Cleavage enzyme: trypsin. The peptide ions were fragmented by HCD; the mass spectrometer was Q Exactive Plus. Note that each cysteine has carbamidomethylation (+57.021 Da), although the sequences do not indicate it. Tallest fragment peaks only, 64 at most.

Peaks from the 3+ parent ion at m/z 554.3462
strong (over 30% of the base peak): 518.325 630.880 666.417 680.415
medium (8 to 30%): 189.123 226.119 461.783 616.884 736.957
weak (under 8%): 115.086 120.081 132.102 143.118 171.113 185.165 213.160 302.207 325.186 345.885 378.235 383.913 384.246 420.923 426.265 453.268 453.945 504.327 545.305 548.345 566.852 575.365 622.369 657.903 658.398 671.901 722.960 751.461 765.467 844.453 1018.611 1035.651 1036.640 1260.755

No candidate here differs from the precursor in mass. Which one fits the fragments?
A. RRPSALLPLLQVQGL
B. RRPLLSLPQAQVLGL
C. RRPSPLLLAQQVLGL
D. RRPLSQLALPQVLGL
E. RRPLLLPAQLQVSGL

(D)

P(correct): 99%
Labelled peaks: 132.102 (y1); 189.123 (y2); 302.207 (y3); 426.265 (b7 2+); 461.783 (b8 2+); 1035.651 (b9); 518.325 (b9 2+); 566.852 (b10 2+); 1260.755 (b11); 630.880 (b11 2+); 680.415 (b12 2+); 736.957 (b13 2+); 765.467 (b14 2+); 171.113 (y2-H2O); 453.268 (b8-NH3 2+); 1018.611 (b9-NH3); 622.369 (b11-NH3 2+); 671.901 (b12-NH3 2+); 548.345 (p-H2O 3+); 185.165 (int(VL-CO)); 213.160 (int(VL)); 226.119 (int(PQ)); 325.186 (int(PQV))